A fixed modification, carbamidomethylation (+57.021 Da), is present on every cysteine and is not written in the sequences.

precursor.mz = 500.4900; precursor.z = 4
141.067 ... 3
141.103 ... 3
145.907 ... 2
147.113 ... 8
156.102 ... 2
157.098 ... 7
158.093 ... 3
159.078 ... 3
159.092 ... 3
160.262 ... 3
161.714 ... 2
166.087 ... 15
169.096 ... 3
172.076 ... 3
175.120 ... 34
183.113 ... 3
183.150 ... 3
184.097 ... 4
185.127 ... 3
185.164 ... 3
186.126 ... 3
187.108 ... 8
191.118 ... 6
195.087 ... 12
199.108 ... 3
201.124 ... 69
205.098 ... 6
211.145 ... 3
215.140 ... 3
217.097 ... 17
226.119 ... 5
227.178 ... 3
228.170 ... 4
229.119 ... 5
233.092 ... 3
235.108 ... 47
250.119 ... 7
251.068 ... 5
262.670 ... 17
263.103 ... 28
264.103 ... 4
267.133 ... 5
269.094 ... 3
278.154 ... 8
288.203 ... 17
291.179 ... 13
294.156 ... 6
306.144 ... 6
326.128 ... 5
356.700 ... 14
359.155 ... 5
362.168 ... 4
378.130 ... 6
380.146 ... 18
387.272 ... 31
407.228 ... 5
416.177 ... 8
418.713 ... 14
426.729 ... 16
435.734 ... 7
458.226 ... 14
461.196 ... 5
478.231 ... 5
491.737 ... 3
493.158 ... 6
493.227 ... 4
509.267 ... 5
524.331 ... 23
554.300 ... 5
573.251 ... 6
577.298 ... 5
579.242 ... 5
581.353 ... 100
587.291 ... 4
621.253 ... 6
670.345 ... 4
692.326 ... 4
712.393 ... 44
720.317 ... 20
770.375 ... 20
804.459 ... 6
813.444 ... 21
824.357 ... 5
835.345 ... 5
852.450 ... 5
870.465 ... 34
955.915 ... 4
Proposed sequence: FDVKDDFDFGTMGHVIR, probability 0.99
Precursor error: +0.2 ppm | Matched intensity: 62% | Protein match: NAD(P) transhydrogenase, mitochondrial (NNT, Q13423) | Location: 408-424 | Taxon: Homo sapiens | Neutral mass: 1997.931 Da
Ions assigned: 141.067 -> GT-H2O internal | 158.093 -> y1-NH3 | 159.078 -> GT internal | 175.120 -> y1 | 195.087 -> GH internal | 205.098 -> FG internal | 228.170 -> VK internal | 235.108 -> a2 | 262.670 -> y4(2+) | 263.103 -> b2 | 288.203 -> y2 | 291.179 -> y5(2+) | 294.156 -> GHV internal | 306.144 -> FGT internal | 326.128 -> MGH internal | 356.700 -> y6(2+) | 359.155 -> KDD internal | 362.168 -> b3 | 378.130 -> DDF internal | 387.272 -> y3 | 407.228 -> y7(2+) | 426.729 -> y8-H2O(2+) | 435.734 -> y8(2+) | 458.226 -> DVKD internal | 493.158 -> DDFD internal | 509.267 -> y9(2+) | 524.331 -> y4 | 581.353 -> y5 | 587.291 -> b5-H2O | 692.326 -> a6 | 712.393 -> y6 | 720.317 -> b6 | 813.444 -> y7 | 852.450 -> y8-H2O | 870.465 -> y8

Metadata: Organism of origin: Homo sapiens. Sample details: material: colon mucosa biopsy (sigmoid); clinical group: ulcerative colitis (non-inflamed tissue); method: nanoLC C18, Q Exactive Plus, positive DDA, label-free. Precursors were fragmented using HCD.